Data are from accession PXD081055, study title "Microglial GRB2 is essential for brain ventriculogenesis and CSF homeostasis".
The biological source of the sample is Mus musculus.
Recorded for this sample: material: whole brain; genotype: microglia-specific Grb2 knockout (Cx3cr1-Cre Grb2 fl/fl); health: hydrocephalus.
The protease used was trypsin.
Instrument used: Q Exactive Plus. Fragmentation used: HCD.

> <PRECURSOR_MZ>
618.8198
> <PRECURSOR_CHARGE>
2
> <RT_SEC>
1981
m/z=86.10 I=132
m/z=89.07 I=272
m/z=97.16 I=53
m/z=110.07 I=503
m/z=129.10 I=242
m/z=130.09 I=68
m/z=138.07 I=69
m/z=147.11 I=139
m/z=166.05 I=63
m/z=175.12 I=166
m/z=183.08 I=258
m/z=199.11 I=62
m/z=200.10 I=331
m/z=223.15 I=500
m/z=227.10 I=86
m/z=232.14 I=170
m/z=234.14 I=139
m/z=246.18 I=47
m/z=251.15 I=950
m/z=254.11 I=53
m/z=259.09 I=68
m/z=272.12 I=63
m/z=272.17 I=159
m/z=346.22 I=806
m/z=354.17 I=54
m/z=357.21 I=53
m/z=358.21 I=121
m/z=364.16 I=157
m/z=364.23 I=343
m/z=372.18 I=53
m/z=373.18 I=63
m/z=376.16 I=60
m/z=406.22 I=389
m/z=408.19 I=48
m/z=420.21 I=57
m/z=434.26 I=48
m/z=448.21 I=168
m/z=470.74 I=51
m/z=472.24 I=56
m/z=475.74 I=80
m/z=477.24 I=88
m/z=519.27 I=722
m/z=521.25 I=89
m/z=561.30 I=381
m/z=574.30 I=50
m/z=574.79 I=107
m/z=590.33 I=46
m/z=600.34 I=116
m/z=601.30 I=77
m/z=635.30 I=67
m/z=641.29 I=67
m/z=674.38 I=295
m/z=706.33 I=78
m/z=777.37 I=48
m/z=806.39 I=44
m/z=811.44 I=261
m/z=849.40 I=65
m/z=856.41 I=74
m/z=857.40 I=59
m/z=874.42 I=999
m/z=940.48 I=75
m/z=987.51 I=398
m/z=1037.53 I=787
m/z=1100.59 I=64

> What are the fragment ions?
[(175.12, "y1"), (232.14, "y2"), (448.21, "y4"), (561.30, "y5"), (674.38, "y6"), (811.44, "y7"), (406.22, "y7++"), (940.48, "y8"), (470.74, "y8++"), (1037.53, "y9"), (519.27, "y9++"), (200.10, "b2"), (574.30, "y10-H2O++"), (574.79, "y10-NH3++"), (183.08, "b2-NH3"), (408.19, "b4-H2O"), (199.11, "int PE-CO"), (227.10, "int PE"), (364.16, "int PEH"), (477.24, "int PEHI"), (590.33, "int PEHII"), (86.10, "immonium L/I"), (110.07, "immonium H")]

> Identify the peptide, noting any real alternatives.
AQPEHIISEGR
ID confidence: confident
Also possible: none found
Looks chimeric with: HLIPAANTGESK (2+, m/z 619.33): y1 147.11, y2 234.14, b2 251.15, b3 364.23, y4 420.21, y6 635.30, y7 706.33, y8 777.37, y9 874.42, y10 987.51, y11 1100.59